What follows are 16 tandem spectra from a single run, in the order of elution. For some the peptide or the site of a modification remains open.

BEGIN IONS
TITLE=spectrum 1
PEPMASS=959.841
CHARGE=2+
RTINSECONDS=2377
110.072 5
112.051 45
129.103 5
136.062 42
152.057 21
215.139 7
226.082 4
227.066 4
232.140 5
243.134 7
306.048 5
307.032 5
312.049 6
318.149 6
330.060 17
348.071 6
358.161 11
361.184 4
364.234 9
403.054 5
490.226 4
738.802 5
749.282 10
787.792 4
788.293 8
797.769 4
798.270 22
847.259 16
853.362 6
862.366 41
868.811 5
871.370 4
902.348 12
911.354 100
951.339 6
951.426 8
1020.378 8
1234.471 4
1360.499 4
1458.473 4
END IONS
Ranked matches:
1) LIHGEDS(+79.97)DS(+79.97)EGEEEGR (highly likely, 90%)
Intensity explained: 9%
Bond coverage: 4 of 15
Protein's organism: Homo sapiens
Annotation: b3 = 364.234 | y7-NH3 = 788.293 | precursor-NH3²⁺ = 951.339 | y2 = 232.140 | imm(H) = 110.072 | y4 = 490.226 | y14-H3PO4²⁺ = 797.769 | y3 = 361.184

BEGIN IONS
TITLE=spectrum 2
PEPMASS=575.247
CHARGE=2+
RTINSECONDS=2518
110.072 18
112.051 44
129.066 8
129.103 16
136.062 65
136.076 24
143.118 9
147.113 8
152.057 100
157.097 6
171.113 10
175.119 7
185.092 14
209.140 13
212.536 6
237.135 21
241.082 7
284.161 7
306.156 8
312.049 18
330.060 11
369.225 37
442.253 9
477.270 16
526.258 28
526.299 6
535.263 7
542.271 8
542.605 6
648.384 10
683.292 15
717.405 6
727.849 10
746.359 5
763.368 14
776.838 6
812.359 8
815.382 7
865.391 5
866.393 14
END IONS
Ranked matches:
1) HVS(+79.97)PVT(+79.97)PPR (almost certain, 99%)
Intensity explained: 27%
Bond coverage: 4 of 8
Protein's organism: Homo sapiens
Annotation: y3 = 369.225 | precursor-H3PO4²⁺ = 526.258 | b2 = 237.135 | imm(H) = 110.072 | b6-H3PO4 = 683.292 | a2 = 209.140 | y6-H3PO4 = 648.384 | b3-H3PO4 = 306.156 | y1 = 175.119 | y7-H3PO4 = 815.382 | y6 = 746.359

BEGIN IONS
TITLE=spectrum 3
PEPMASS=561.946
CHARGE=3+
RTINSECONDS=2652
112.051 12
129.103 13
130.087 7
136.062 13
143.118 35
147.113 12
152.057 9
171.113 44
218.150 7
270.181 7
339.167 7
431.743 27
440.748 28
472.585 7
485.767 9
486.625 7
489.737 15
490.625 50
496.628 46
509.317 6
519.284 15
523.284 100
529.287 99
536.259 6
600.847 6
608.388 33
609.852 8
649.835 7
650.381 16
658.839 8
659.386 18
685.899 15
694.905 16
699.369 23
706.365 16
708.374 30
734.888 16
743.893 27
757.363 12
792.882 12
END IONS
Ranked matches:
1) VAVVRT(+79.97)PPKS(+79.97)PSSAK (about even, 45%)
2) VAVVRT(+79.97)PPKSPS(+79.97)SAK (less likely, 25%)
3) VAVVRT(+79.97)PPKSPSS(+79.97)AK (less likely, 15%)
The site of the modification is ambiguous.
Protein's organism: Homo sapiens
Annotation for the first candidate: precursor-H3PO4³⁺ = 529.287 | b2 = 171.113 | a2 = 143.118 | b6-H3PO4 = 608.388 | y13-H3PO4²⁺ = 708.374 | y9-H3PO4²⁺ = 440.748 | y14-H3PO4²⁺ = 743.893 | b6 = 706.365 | y9²⁺ = 489.737 | y1-H2O = 129.103 | y1 = 147.113 | y14²⁺ = 792.882 | y13²⁺ = 757.363 | y12-H3PO4²⁺ = 658.839 | y2 = 218.150 | b3 = 270.181 | y1-NH3 = 130.087 | int VVRT(+79.97) = 536.259

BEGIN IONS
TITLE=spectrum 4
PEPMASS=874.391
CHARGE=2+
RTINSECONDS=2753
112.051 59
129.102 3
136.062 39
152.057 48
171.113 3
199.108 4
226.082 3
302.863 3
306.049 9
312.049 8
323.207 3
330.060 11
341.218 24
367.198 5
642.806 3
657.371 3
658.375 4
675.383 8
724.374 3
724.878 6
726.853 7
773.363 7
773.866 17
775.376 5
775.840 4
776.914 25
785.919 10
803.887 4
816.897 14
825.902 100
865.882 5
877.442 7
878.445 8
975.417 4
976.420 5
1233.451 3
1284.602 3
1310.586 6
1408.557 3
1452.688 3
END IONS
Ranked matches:
1) TPPAPKT(+79.97)PPSS(+79.97)GEPPK (about even, 45%)
2) TPPAPKT(+79.97)PPS(+79.97)SGEPPK (about even, 40%)
The site of the modification is ambiguous.
Protein's organism: Homo sapiens
Annotation for the first candidate: y3 = 341.218 | b7-H3PO4 = 675.383 | y9-H3PO4 = 877.442 | b7 = 773.363 | b4 = 367.198 | precursor-NH3²⁺ = 865.882 | b2 = 199.108 | y9 = 975.417 | y1-H2O = 129.102 | a2 = 171.113 | y3-H2O = 323.207

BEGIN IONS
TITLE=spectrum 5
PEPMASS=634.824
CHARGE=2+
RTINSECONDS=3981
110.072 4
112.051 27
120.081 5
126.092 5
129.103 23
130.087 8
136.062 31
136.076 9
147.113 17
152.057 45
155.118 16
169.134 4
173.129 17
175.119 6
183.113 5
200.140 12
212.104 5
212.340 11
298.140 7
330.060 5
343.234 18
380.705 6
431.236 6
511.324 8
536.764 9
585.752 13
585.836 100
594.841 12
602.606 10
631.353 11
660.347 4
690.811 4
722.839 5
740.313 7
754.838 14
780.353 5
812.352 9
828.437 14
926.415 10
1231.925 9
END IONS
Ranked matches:
1) RYS(+79.97)ASLPAPVK (about even, 60%)
2) RYSAS(+79.97)LPAPVK (less likely, 30%)
The site of the modification is ambiguous.
Protein's organism: Homo sapiens
Annotation for the first candidate: precursor-H3PO4²⁺ = 585.836 | y1-H2O = 129.103 | y3 = 343.234 | y1 = 147.113 | b8-H3PO4 = 828.437 | b8 = 926.415 | imm(Y) = 136.076 | y5 = 511.324 | y1-NH3 = 130.087 | b6-H2O = 740.313 | b6-H3PO4 = 660.347

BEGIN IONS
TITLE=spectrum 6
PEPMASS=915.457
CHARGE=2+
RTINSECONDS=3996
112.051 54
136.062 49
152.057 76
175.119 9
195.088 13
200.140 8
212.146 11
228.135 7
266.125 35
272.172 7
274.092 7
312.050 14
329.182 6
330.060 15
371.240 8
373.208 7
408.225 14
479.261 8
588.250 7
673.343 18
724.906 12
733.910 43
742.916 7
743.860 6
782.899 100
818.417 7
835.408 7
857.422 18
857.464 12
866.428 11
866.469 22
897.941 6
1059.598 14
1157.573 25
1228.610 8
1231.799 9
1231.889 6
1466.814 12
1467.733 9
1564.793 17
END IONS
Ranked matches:
1) GHAPPAAAPGPAPLSS(+79.97)PVR (more likely than not, 65%)
2) GHAPPAAAPGPAPLS(+79.97)SPVR (less likely, 25%)
The site of the modification is ambiguous.
Protein's organism: Homo sapiens
Annotation for the first candidate: y16²⁺ = 782.899 | y16-H3PO4²⁺ = 733.910 | b3 = 266.125 | y11 = 1157.573 | precursor-H3PO4²⁺ = 866.469 | b8 = 673.343 | y16 = 1564.793 | y11-H3PO4 = 1059.598 | int PPAAA = 408.225 | b2 = 195.088 | y16-H3PO4 = 1466.814 | y1 = 175.119 | y15 = 1467.733 | y3 = 371.240 | y12 = 1228.610 | y17²⁺ = 818.417 | y7 = 835.408

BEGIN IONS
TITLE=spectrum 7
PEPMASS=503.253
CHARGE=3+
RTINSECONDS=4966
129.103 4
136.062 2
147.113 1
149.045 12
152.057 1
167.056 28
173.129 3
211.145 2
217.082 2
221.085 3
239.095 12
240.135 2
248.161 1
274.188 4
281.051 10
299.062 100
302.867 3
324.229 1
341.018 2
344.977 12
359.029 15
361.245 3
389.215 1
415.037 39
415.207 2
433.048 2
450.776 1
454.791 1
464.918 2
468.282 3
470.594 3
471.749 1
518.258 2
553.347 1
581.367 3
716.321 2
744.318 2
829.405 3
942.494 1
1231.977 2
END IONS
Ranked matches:
1) KEPLIIS(+79.97)EEDVR (highly likely, 90%)
Intensity explained: 9%
Bond coverage: 5 of 11
Protein's organism: Homo sapiens
Annotation: y2 = 274.188 | y7-H3PO4 = 829.405 | b5 = 581.367 | precursor-H3PO4³⁺ = 470.594 | b4 = 468.282 | b2-H2O = 240.135 | y6-H3PO4 = 716.321 | y7-H3PO4²⁺ = 415.207 | y4 = 518.258 | y8-H3PO4²⁺ = 471.749 | y8-H3PO4 = 942.494 | y3 = 389.215

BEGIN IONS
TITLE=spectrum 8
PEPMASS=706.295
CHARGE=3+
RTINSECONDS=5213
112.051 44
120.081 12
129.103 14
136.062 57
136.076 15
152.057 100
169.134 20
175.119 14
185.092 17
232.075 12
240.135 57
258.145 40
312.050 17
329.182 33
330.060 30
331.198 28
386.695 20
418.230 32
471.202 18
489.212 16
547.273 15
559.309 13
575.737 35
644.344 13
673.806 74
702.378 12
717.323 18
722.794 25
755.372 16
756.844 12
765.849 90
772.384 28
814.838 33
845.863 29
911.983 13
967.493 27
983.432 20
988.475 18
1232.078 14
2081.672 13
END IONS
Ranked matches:
1) GSLAC(+57.02)PSPTC(+57.02)FS(+79.97)PQESPSK (almost certain, 98%)
Intensity explained: 57%
Bond coverage: 8 of 18
Protein's organism: Homo sapiens
Annotation: y14-H3PO4²⁺ = 765.849 | y12-H3PO4²⁺ = 673.806 | b3-H2O = 240.135 | b3 = 258.145 | y14²⁺ = 814.838 | b4 = 329.182 | y4 = 418.230 | y15-H3PO4²⁺ = 845.863 | y7 = 772.384 | y3 = 331.198 | y12²⁺ = 722.794 | y7²⁺ = 386.695 | y13-H3PO4²⁺ = 717.323 | b5-H2O = 471.202 | y9-H3PO4 = 988.475 | int PS = 185.092 | b5 = 489.212 | y5 = 547.273 | y1-H2O = 129.103 | imm(F) = 120.081 | int AC(+57.02) = 232.075

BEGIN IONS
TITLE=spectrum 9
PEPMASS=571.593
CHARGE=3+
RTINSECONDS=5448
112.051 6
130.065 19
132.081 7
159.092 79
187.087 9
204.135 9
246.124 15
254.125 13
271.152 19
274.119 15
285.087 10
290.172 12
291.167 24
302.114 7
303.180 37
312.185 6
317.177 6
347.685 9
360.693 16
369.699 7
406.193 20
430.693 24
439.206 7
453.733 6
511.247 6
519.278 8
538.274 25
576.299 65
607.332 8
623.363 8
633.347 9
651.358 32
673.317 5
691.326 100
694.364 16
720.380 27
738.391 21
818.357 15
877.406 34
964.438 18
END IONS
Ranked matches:
1) NRPTS(+79.97)ISWDGLDSGK (about even, 50%)
2) NRPT(+79.97)SISWDGLDSGK (about even, 45%)
The site of the modification is ambiguous.
Protein's organism: Homo sapiens
Annotation for the first candidate: y7 = 691.326 | imm(W) = 159.092 | y6 = 576.299 | y8 = 877.406 | b6-H3PO4 = 651.358 | b5-H3PO4 = 538.274 | y8-NH3²⁺ = 430.693 | y3 = 291.167 | b7-H3PO4 = 738.391 | y4 = 406.193 | b2 = 271.152 | y9 = 964.438 | b7-H2O = 818.357 | int SW-CO = 246.124 | int SW = 274.119 | b2-NH3 = 254.125 | y2 = 204.135 | y5 = 519.278 | int WD = 302.114 | b7-H3PO4²⁺ = 369.699 | y8²⁺ = 439.206 | y7-H2O = 673.317

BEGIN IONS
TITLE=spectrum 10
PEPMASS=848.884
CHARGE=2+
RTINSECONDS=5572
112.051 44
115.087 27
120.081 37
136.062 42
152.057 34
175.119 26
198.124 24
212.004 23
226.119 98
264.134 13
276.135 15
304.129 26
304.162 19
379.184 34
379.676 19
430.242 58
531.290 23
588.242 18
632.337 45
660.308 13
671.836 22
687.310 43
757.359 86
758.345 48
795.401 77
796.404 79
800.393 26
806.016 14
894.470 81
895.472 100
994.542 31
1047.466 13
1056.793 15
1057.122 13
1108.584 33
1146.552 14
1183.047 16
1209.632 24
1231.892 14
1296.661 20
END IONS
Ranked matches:
1) SSFS(+79.97)TNVVYTTPGTR (about even, 45%)
2) SSFST(+79.97)NVVYTTPGTR (less likely, 25%)
3) SS(+79.97)FSTNVVYTTPGTR (less likely, 10%)
4) S(+79.97)SFSTNVVYTTPGTR (less likely, 10%)
The site of the modification is ambiguous.
Protein's organism: Homo sapiens
Annotation for the first candidate: y8 = 894.470 | y7 M+1 = 796.404 | y7 = 795.401 | y4 = 430.242 | y6 = 632.337 | imm(F) = 120.081 | y1 = 175.119 | b3-H2O = 304.129 | y5 = 531.290

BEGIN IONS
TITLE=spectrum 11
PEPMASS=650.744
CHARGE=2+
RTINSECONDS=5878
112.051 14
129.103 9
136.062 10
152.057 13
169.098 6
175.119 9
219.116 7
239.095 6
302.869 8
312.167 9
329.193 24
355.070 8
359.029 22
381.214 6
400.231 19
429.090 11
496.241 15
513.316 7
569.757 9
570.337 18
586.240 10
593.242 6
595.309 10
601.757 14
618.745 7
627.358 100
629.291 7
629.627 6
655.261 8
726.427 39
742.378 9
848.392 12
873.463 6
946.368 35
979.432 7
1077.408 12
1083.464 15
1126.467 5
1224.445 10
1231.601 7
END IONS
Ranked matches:
1) M(+15.99)S(+79.97)DEFVDSFK (highly likely, 90%)
Intensity explained: 13%
Bond coverage: 4 of 9
Protein's organism: Homo sapiens
Annotation: y4 = 496.241 | precursor-H3PO4²⁺ = 601.757 | y5 = 595.309 | y6 = 742.378 | y1-H2O = 129.103 | precursor-CH4SO²⁺ = 618.745 | y3 = 381.214

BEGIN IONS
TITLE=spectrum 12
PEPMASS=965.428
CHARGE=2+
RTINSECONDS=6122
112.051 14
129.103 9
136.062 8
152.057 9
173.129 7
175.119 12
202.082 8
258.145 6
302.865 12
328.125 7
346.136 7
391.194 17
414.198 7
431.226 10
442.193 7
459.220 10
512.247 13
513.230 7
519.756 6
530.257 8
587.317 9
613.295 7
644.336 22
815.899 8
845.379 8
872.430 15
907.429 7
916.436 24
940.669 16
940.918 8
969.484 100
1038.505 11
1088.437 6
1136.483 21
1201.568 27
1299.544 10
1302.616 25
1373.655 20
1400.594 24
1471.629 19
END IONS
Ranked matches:
1) SNSGLATYS(+79.97)PPMGPVSER (almost certain, 99%)
Intensity explained: 81%
Bond coverage: 12 of 17
Protein's organism: Homo sapiens
Annotation: y9 = 969.484 | y11-H3PO4 = 1201.568 | y12-H3PO4 = 1302.616 | y12 = 1400.594 | precursor-H3PO4²⁺ = 916.436 | y6 = 644.336 | y10 = 1136.483 | y13-H3PO4 = 1373.655 | y13 = 1471.629 | y3 = 391.194 | y8 = 872.430 | b6-H2O = 512.247 | y1 = 175.119 | y10-H3PO4 = 1038.505 | b5 = 459.220 | y11 = 1299.544 | a5 = 431.226 | y5 = 587.317 | y16-H3PO4²⁺ = 815.899 | b2 = 202.082 | b6 = 530.257 | b6-NH3 = 513.230 | b4 = 346.136 | b5-NH3 = 442.193 | b7-H2O = 613.295 | b4-H2O = 328.125 | y10-H3PO4²⁺ = 519.756 | int SGL = 258.145

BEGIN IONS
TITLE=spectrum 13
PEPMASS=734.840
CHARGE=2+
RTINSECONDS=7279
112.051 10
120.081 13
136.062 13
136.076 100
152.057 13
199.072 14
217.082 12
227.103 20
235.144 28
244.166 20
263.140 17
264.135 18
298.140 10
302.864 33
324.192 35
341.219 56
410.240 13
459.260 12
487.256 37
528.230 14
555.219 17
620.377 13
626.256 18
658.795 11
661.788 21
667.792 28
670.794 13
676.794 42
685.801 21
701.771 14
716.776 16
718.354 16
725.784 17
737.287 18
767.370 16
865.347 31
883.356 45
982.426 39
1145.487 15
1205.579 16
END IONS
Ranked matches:
1) (-17.03)-QLVYVEQAGSS(+79.97)PK (highly likely, 85%)
2) (-17.03)-QLVYVEQAGS(+79.97)SPK (less likely, 10%)
The site of the modification is ambiguous.
Intensity explained: 47%
Bond coverage: 6 of 12
Protein's organism: Homo sapiens
Annotation for the first candidate: imm(Y) = 136.076 | y8 = 883.356 | y9 = 982.426 | b4 = 487.256 | b3 = 324.192 | y8-H2O = 865.347 | int VY-CO = 235.144 | y2 = 244.166 | y6 = 626.256 | y7-NH3 = 737.287 | y5 = 555.219 | int VY = 263.140 | y10 = 1145.487 | a4 = 459.260

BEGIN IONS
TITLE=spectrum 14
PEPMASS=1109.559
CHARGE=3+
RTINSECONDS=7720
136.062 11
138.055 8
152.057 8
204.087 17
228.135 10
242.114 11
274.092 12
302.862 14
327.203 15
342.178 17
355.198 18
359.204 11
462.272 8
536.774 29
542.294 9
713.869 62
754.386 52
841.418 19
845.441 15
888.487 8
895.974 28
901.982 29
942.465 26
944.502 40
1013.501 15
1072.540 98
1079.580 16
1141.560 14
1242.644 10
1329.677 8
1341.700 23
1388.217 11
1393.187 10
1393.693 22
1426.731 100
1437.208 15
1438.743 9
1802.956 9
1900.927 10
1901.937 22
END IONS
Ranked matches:
1) LNNLSPAPHLASGS(+79.97)PPPGLPSGLPSGLQSGSPSR (about even, 60%)
2) LNNLSPAPHLAS(+79.97)GSPPPGLPSGLPSGLQSGSPSR (less likely, 25%)
3) LNNLS(+79.97)PAPHLASGSPPPGLPSGLPSGLQSGSPSR (less likely, 5%)
The site of the modification is ambiguous.
Protein's organism: Homo sapiens
Annotation for the first candidate: y15 = 1426.731 | y11 = 1072.540 | y15²⁺ = 713.869 | b9 = 944.502 | b19-H3PO4²⁺ = 901.982 | y11²⁺ = 536.774 | y19²⁺ = 895.974 | b19-NH3²⁺ = 942.465 | b14-H3PO4 = 1341.700 | y29²⁺ M+1 = 1393.693 | int GLPS = 355.198 | b3 = 342.178 | b18-H3PO4²⁺ = 845.441 | y3 = 359.204 | int PSG = 242.114 | b2 = 228.135 | b19 = 1900.927 | y13 = 1242.644 | y29²⁺ = 1393.187 | b19-H3PO4 = 1802.956 | b5 = 542.294 | b15-H3PO4 = 1438.743 | int PPPGL = 462.272 | y14 = 1329.677

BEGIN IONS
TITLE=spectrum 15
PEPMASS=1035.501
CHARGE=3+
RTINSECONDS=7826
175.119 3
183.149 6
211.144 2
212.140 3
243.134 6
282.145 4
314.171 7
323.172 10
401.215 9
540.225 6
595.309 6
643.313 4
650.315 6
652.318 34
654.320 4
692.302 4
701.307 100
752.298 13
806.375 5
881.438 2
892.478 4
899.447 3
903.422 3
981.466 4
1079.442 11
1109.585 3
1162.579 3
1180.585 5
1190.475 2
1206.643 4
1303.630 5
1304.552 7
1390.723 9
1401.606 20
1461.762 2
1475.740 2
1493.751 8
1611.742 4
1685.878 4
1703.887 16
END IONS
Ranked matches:
1) LEAPPSPSLGSGLGTEPLPPQPTEPSS(+79.97)PER (more likely than not, 75%)
2) LEAPPSPSLGSGLGTEPLPPQPTEPS(+79.97)SPER (less likely, 15%)
The site of the modification is ambiguous.
Protein's organism: Homo sapiens
Annotation for the first candidate: y12²⁺ = 701.307 | y12-H3PO4²⁺ = 652.318 | y12 = 1401.606 | b18 = 1703.887 | y6 = 752.298 | y9 = 1079.442 | int PPQ = 323.172 | y3 = 401.215 | b16 = 1493.751 | y11 = 1304.552 | b3 = 314.171 | y9²⁺ = 540.225 | b6 = 595.309 | b2 = 243.134 | int PL-CO = 183.149 | int PPQPTE = 650.315 | y14²⁺ = 806.375 | y12-H3PO4 = 1303.630 | int PPS = 282.145 | b9 = 892.478 | b18-H2O = 1685.878 | y12-H2O²⁺ = 692.302 | y9-H3PO4 = 981.466 | b13 = 1206.643 | y6-H3PO4 = 654.320 | y14 = 1611.742 | y1 = 175.119 | y10-NH3 = 1190.475 | int PL = 211.144 | b16-H2O = 1475.740

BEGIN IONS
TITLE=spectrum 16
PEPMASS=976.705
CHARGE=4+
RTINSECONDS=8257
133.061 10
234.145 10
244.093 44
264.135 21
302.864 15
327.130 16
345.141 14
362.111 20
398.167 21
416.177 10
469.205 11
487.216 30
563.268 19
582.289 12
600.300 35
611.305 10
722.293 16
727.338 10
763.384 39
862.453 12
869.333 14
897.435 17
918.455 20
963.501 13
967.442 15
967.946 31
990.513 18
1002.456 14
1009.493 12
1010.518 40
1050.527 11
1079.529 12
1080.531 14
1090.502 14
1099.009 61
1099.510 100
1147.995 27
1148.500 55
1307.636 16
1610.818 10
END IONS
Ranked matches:
1) DQTAALPLAAEETANLPPS(+79.97)PPPS(+79.97)PASEQTVTVEEASK (highly likely, 85%)
Intensity explained: 72%
Bond coverage: 13 of 36
Protein's organism: Homo sapiens
Annotation: y21-H3PO4²⁺ M+1 = 1099.510 | y21-H3PO4²⁺ = 1099.009 | y21²⁺ M+1 = 1148.500 | b2 = 244.093 | y7 = 763.384 | b6 = 600.300 | y18²⁺ M+1 = 967.946 | b5 = 487.216 | y21²⁺ = 1147.995 | b4-H2O = 398.167 | y18-H3PO4²⁺ = 918.455 | int PPS(+79.97) = 362.111 | y5 = 563.268 | y12 = 1307.636 | b3-H2O = 327.130 | y18²⁺ = 967.442 | b3 = 345.141 | y9 = 963.501 | y8 = 862.453 | b6-H2O = 582.289 | b5-H2O = 469.205 | y2 = 234.145 | int PLAAEE = 611.305 | b4 = 416.177

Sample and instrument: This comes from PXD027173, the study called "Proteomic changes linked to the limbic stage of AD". The origin of the sample is Homo sapiens. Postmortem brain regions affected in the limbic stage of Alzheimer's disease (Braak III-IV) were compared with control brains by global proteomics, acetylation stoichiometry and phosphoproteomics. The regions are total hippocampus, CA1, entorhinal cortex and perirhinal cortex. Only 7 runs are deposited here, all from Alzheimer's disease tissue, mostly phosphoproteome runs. Recorded for this sample: material: brain tissue, entorhinal cortex; clinical group: Alzheimer's disease (Braak stage III-IV); extract: Fe(III)-IMAC phosphopeptide enrichment. Proteolysis was carried out with trypsin. Measured on Q Exactive HF (HCD).